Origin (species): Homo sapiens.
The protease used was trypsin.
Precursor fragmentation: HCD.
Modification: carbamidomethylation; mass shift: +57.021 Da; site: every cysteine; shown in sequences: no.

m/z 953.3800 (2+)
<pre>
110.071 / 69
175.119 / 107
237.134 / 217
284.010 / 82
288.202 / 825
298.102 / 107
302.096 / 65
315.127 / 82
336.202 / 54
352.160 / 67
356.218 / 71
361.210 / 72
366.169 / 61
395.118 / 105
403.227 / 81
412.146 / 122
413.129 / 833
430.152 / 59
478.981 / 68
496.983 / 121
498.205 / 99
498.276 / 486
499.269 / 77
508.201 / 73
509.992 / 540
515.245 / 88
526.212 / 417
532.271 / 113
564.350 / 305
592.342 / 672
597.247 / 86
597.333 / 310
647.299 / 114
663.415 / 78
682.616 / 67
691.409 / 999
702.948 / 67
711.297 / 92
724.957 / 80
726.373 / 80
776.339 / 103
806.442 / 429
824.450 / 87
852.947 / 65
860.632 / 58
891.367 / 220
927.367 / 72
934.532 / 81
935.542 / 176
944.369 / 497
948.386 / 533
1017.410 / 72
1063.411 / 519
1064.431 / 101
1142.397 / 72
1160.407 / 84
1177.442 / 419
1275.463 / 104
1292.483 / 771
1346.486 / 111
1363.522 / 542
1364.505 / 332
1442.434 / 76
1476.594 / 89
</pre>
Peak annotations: y1 175.119, y2 288.202, y3 403.227, y4 532.271, y5 647.299, y6 776.339, y7 891.367, y8 948.386, y9 1063.411, y10 1177.442, y11 1292.483, y12 1363.522, y13 1476.594, b3 315.127, b4 430.152, y4-NH3 515.245, y11-NH3 1275.463, y12-NH3 1346.486, b3-NH3 298.102, b4-H2O 412.146, b4-NH3 413.129, b5-NH3 526.212, b6-NH3 597.247, b7-H2O 711.297, parent-H2O++ 944.369, int. GED 302.096
Best match: QGEDLADNDGDEDEDIR
P(correct): 99%
Mods: none
Molecular formula: C73H112N22O38
Mass error: -2.8 ppm
Share of listed intensity explained: 52%
Species: Homo sapiens
Order not shown by the fragments: Q1-E3